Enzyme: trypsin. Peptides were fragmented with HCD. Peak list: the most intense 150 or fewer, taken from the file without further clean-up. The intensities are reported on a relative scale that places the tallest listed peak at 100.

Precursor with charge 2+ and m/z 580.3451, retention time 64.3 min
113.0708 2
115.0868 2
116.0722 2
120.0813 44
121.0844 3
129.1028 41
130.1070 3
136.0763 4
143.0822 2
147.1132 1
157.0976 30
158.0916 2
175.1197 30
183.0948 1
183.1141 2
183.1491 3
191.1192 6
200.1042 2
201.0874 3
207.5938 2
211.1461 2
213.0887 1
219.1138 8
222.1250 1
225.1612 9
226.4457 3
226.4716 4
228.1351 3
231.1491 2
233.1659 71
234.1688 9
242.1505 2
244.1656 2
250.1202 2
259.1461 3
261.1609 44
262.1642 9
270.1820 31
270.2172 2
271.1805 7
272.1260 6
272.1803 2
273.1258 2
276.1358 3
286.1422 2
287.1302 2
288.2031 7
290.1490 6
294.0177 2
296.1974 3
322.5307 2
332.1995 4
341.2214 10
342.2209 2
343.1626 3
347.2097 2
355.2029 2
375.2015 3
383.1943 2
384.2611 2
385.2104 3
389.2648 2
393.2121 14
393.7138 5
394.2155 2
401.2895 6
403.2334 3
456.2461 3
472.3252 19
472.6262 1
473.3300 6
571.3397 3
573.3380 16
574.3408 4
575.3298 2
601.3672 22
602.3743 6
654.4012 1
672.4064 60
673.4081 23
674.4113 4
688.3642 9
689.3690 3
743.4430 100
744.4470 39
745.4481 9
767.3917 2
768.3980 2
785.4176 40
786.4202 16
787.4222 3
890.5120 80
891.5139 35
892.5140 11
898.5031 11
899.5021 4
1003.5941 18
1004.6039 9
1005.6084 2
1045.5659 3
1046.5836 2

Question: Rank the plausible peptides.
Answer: GVLFAAEALLR
Est. probability: 0.99

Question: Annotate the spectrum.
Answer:
mz,ion
115.0868,int(AA-CO)
120.0813,imm(F)
121.0844,imm(F) M+1
129.1028,a2+
130.1070,a2+ M+1
143.0822,int(AA)
157.0976,b2+
158.0916,y1-NH3+
175.1197,y1+
191.1192,int(FA-CO)
201.0874,int(AE)
219.1138,int(FA)
270.1820,b3+
271.1805,y2-NH3+
272.1260,int(AAE)
288.2031,y2+
332.1995,int(LFA)
343.1626,int(AAEA)
384.2611,y3-NH3+
385.2104,int(AEAL)
401.2895,y3+
472.3252,y4+
473.3300,y4+ M+1
571.3397,p-H2O++
601.3672,y5+
602.3743,y5+ M+1
654.4012,y6-H2O+
672.4064,y6+
673.4081,y6+ M+1
674.4113,y6+ M+2
688.3642,b7+
689.3690,b7+ M+1
743.4430,y7+
744.4470,y7+ M+1
745.4481,y7+ M+2
890.5120,y8+
891.5139,y8+ M+1
892.5140,y8+ M+2
1003.5941,y9+
1004.6039,y9+ M+1
1005.6084,y9+ M+2
Likely interfering peptide: IFLPDGLLDR, charge 2, m/z 579.83; its peaks: b2+ 261.1609, y2+ 290.1490, y3+ 403.2334, y5+ 573.3380, y7+ 785.4176, y8+ 898.5031, y9+ 1045.5659